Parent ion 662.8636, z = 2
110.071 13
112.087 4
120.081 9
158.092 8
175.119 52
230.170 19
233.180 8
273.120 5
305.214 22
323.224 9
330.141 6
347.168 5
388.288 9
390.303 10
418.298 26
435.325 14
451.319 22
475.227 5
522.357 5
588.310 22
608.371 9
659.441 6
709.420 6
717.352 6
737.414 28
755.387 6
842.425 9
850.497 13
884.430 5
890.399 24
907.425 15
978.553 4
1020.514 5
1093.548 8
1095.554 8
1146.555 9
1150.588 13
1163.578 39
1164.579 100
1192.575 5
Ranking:
1. (tmtpro)-LW(kyn)ELQGDR 90%
PTMs: a TMTpro tag on the N-terminus and oxidation to kynurenine on W2
Bonds covered: 6 of 7
From protein: UMP-CMP kinase 2, mitochondrial (Cmpk2, Q3U5Q7)
Position in protein: 176-183
Fragment ions:
112.087 immonium R-NH3
158.092 y1-NH3
175.119 y1
273.120 y2-NH3
305.214 tag ion
330.141 y3-NH3
347.168 y3
390.303 a1
418.298 b1
475.227 y4
588.310 y5
608.371 b2
709.420 a3
717.352 y6
737.414 b3
850.497 b4
890.399 y7-NH3
907.425 y7
978.553 b5

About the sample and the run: Taxonomy: Mus musculus. Experimental condition: strain: C57BL/6J; genotype: wild type; mixed in run: ages 6, 15, 24 and 30 months. Proteins were cut into peptides with trypsin. The mass spectrometer used for acquisition was Orbitrap Fusion Lumos.